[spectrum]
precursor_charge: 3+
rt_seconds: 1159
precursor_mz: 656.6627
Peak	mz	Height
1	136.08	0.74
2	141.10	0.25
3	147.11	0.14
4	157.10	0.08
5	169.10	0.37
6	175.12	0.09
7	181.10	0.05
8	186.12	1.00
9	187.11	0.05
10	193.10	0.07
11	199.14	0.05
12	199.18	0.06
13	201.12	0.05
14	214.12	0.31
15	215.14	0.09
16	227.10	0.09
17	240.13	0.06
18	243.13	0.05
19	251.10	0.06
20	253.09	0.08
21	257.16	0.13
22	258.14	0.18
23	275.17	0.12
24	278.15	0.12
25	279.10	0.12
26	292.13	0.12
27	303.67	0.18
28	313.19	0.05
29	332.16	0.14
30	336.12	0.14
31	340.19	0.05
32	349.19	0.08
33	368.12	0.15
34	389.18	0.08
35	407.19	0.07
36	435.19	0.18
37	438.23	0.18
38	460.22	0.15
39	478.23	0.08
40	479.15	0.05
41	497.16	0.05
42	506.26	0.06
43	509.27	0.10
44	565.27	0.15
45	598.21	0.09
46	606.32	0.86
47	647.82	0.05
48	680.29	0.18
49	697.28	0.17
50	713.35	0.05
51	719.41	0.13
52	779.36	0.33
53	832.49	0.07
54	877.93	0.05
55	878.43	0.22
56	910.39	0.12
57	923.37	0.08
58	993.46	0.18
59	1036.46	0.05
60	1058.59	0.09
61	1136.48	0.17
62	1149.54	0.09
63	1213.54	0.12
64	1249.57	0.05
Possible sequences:
* NVVTEHDDPELLPAYQK (confidence 99%)
Formula: C87H134N22O30
Calculated mass: 1966.9636 Da
Precursor error: +1.3 ppm
Bonds covered: 11 of 16
Precursor neutral mass: 1966.966 Da
Residues whose order the peaks leave open: N1-V2, T4-E5, H6-D8, P9-E10
Fragment matches: y1 +K 147.11 | y2 +Q 275.17 | y3 +Y 438.23 | y4 +A 509.27 | y5 +P 606.32 | y5²⁺ 303.67 | y6 +L 719.41 | y7 +L 832.49 | y9 +PE 1058.59 | y12²⁺ +HDD 713.35 | y15²⁺ +VTE 877.93 | b2 +NV 214.12 | b3 +V 313.19 | b8 910.39 | b10 +PE 1136.48 | b11 +L 1249.57 | y2-H2O 257.16 | y2-NH3 258.14 | b6-NH3²⁺ 332.16 | b7-H2O²⁺ 389.18 | a2 186.12 | internal PA-CO 141.10 | internal PA 169.10 | internal VV 199.14 | internal VT 201.12 | internal EL-CO 215.14 | internal PE 227.10 | internal EL 243.13 | internal HD 253.09 | internal YQ 292.13 | internal PEL 340.19 | internal HDD 368.12 | internal PAYQ 460.22 | internal EHDD 497.16 | Imm-Y 136.08

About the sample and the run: Protease used: trypsin. Which instrument and fragmentation? Q Exactive and HCD.